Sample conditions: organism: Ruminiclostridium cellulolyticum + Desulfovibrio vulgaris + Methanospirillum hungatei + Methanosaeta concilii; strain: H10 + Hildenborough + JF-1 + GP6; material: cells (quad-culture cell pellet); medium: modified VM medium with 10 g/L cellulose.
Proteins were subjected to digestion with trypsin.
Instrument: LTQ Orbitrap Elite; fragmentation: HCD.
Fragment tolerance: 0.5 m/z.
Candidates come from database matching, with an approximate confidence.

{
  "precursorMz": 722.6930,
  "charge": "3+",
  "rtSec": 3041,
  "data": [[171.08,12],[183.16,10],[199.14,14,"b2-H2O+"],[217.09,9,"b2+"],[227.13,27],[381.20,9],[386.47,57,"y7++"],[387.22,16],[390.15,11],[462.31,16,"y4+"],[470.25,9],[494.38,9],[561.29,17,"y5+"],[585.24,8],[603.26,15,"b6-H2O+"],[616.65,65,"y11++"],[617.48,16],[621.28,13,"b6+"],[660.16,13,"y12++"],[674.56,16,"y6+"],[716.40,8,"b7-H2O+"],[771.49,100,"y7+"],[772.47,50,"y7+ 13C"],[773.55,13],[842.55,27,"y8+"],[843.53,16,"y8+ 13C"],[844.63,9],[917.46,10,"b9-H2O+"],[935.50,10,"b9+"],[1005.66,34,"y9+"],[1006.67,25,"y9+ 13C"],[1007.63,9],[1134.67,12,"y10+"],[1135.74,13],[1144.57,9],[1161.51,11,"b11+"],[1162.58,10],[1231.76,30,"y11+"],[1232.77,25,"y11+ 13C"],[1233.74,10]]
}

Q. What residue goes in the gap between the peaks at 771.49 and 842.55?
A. A gap of 71.06 fits alanine (A), residue mass 71.04.

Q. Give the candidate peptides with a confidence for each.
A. ESTSTDINSPEYAPIVALMK
Posterior probability: 0.99

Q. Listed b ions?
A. b2, b6, b9 and b11.